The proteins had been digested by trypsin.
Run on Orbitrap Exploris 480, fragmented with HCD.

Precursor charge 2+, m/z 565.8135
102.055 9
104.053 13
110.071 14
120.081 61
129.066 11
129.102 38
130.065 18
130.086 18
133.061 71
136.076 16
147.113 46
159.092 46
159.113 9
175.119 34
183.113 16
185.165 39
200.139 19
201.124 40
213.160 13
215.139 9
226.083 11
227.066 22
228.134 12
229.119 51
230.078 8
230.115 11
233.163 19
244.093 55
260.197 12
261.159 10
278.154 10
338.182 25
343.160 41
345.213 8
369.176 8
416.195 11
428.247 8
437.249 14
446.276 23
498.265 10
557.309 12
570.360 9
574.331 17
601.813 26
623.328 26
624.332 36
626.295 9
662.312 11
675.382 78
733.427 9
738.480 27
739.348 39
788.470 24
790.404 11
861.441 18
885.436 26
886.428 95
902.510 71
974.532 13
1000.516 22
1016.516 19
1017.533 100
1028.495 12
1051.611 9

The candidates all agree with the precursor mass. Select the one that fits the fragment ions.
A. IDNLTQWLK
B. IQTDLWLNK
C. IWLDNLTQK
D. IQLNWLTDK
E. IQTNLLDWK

Answer: A
Matching b and y ions: 10 for A, 3 for B, 2 for C, 2 for D and 2 for E.

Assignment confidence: secure, 99%
Fragment assignments: 147.113 y1, 260.197 y2, 446.276 y3, 574.331 y4, 675.382 y5, 788.470 y6, 902.510 y7, 1017.533 y8, 229.119 b2, 343.160 b3, 129.102 y1-H2O, 130.086 y1-NH3, 1000.516 y8-NH3, 201.124 a2, 416.195 int(TQW), 159.092 imm(W)
Further peaks fit a co-eluting peptide: FLENLGSWNPMLAKDDEKR (4+, m/z 566.53): 175.119 y1, 261.159 b2, 662.312 y5, 790.404 y6, 861.441 y7, 974.532 y8